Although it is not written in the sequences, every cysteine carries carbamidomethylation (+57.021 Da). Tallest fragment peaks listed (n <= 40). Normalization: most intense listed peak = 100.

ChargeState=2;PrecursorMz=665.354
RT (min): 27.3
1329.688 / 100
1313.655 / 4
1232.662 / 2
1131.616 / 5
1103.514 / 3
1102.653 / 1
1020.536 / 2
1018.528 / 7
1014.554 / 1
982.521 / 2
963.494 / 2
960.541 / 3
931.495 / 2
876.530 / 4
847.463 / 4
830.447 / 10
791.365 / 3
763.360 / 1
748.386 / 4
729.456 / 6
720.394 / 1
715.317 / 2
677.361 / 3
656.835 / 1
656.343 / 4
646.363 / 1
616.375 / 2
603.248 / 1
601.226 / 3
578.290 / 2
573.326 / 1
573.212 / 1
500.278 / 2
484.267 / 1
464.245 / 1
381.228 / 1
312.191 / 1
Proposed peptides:
  PTLSTPSQMLVR (almost certain, 99%)
Modifications: none
Monoisotopic mass: 1328.7122 Da
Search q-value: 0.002
Protein: Enoyl reductase (ER) domain-containing protein (PDIGIT_LOCUS4678, A0A9W4UA71)
Organism: Periconia digitata
Measured neutral mass: 1328.693 Da
Peaks accounted for: 312.191 is b3 | 500.278 is b5 | 646.363 is y5 | 656.343 is precursor-H2O^2 | 656.835 is precursor-NH3^2 | 830.447 is y7 | 931.495 is y8 | 1018.528 is y9 | 1131.616 is y10 | 1232.662 is y11

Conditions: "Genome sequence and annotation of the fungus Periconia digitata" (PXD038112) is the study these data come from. Sample origin: Periconia digitata. The sample: strain: Y3 (CNCM I-4278); material: mycelium. The peptides result from digestion with trypsin. For these measurements the instrument was timsTOF Pro.